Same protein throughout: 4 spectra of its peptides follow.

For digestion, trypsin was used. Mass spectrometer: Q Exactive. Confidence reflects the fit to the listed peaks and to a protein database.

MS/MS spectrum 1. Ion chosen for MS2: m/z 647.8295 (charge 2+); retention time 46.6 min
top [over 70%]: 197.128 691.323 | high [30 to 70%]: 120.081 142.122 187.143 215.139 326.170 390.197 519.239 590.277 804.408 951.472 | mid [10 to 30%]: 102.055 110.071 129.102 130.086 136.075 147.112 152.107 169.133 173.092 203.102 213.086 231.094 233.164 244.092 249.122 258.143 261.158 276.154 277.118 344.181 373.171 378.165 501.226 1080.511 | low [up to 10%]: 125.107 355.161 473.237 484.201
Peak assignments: 102.055 = imm E; 120.081 = imm F; 129.102 = y1-H2O; 130.086 = y1-NH3; 147.112 = y1; 173.092 = internal-TA; 187.143 = a2; 197.128 = b2-H2O; 215.139 = b2; 233.164 = internal-FL-CO; 244.092 = internal-EN; 249.122 = internal-EF-CO; 258.143 = y2-H2O; 261.158 = internal-FL; 276.154 = y2; 277.118 = internal-EF; 326.170 = b3-H2O; 344.181 = b3; 373.171 = y3-NH3; 378.165 = internal-TEF; 390.197 = y3; 473.237 = b4-H2O; 501.226 = y4-H2O; 519.239 = y4; 590.277 = y5; 691.323 = y6; 804.408 = y7; 951.472 = y8; 1080.511 = y9
Candidate sequences: {"LTEFLTAENEK": 0.99}

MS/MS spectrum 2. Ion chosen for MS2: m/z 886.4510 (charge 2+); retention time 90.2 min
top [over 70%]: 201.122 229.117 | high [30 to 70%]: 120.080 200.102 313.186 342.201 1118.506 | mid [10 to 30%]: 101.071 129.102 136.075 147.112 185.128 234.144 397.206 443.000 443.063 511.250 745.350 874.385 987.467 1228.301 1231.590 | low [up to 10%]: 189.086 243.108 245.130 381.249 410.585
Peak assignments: 101.071 = imm Q; 120.080 = imm F; 129.102 = y1-H2O; 136.075 = imm Y; 147.112 = y1; 185.128 = internal-IA; 200.102 = internal-AQ; 201.122 = a2; 229.117 = b2; 234.144 = y2; 245.130 = internal-LM; 313.186 = internal-IAQ; 342.201 = b3; 397.206 = y3; 511.250 = y4; 745.350 = y6; 874.385 = y7; 987.467 = y8; 1118.506 = y9; 1231.590 = y10
Candidate sequences: {"DLIAQLMLESFNYSK": 0.99}

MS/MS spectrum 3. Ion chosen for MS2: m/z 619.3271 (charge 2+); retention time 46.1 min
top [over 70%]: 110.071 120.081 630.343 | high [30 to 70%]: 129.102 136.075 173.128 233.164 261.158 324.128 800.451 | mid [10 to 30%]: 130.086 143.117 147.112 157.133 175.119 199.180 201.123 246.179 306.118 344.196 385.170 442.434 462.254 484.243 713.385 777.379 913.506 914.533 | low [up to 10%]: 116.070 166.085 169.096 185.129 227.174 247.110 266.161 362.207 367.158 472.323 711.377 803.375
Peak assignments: 120.081 = imm F; 129.102 = y1-H2O; 130.086 = y1-NH3; 147.112 = y1; 233.164 = a2; 246.179 = y2; 261.158 = b2; 344.196 = b3-H2O; 362.207 = b3; 385.170 = internal-PASE; 462.254 = y4; 630.343 = y6; 713.385 = y7-CH4SO; 777.379 = y7
Candidate sequences: {"LFTVM[+15.9949]PASEVK": 0.99}

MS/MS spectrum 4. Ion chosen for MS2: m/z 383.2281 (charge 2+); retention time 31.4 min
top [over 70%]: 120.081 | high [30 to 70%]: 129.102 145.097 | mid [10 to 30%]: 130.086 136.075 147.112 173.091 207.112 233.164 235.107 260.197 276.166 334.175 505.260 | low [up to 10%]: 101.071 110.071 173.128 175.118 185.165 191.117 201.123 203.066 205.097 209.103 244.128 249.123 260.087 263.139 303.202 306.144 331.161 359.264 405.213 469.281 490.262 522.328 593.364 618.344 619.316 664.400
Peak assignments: 129.102 = y1-H2O; 130.086 = y1-NH3; 136.075 = imm Y; 145.097 = a2; 147.112 = y1; 173.091 = b2; 244.128 = b3; 260.197 = y2; 306.144 = internal-AAY; 334.175 = internal-AYV; 359.264 = y3; 405.213 = internal-AAYV; 522.328 = y4; 593.364 = y5; 664.400 = y6
Candidate sequences: {"TAAYVIK": 0.99}

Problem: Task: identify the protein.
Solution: Dipeptidase (HMPREF9195_01926, A0AA87NL07, Treponema medium).

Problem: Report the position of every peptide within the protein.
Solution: LFTVMPASEVK (40-50), LTEFLTAENEK (435-445), TAAYVIK (446-452), DLIAQLMLESFNYSK (456-470).

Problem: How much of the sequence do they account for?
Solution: Sequence coverage is 9% (44 of 479 residues).